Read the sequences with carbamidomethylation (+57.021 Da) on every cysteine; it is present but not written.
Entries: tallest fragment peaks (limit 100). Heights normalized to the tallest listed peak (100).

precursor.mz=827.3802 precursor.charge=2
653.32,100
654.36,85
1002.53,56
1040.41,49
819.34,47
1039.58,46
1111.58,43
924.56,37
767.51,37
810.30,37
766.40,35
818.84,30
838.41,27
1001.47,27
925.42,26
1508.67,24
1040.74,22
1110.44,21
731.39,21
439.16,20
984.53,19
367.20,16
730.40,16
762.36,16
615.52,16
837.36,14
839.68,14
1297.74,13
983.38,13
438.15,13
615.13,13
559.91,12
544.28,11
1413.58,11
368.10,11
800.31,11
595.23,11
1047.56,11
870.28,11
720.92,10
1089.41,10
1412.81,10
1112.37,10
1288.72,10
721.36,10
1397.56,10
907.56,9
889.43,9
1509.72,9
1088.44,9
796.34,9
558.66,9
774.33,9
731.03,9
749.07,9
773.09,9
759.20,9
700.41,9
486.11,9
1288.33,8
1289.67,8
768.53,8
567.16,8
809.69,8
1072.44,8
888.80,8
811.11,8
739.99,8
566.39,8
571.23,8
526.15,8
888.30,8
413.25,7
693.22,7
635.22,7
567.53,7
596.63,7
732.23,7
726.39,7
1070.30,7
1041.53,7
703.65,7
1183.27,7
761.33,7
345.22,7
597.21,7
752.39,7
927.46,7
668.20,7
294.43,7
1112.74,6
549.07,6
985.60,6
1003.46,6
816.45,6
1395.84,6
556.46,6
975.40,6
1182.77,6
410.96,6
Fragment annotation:
mz,ion
653.32,y6
819.34,parent-NH3 2+
1039.58,y10
924.56,y9
766.40,y7
818.84,parent-H2O 2+
1001.47,b10
925.42,y9 M+1
1110.44,y11
367.20,y3
730.40,b7
837.36,y8
983.38,b10-H2O
438.15,y4
544.28,b5
870.28,b9-H2O
1088.44,b11
566.39,y5
526.15,b5-H2O
888.30,b9
597.21,b6-H2O
Leading candidate: LEDDAADSAISQAGYK, probability 0.99
Formula: C69H108N18O29 | Calculated mass: 1652.7530 Da | Precursor error: -4.3 ppm | Bonds covered: 9 of 15 | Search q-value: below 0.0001 | Protein: DUF1995 domain-containing protein (AB1Y20_000590, A0AB34K5A6) | Taxon: Prymnesium parvum | Neutral mass: 1652.746 Da

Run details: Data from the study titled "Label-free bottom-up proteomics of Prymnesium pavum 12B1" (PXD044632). The biological material was derived from Prymnesium parvum. The sample: strain: 12B1; material: lyophilized cell pellet; extract: tryptic peptides (urea/SDS lysate). Cleavage enzyme: trypsin. Recorded with CID fragmentation (instrument: Orbitrap Fusion). Fragment masses are of low resolution, good to about 0.5 m/z.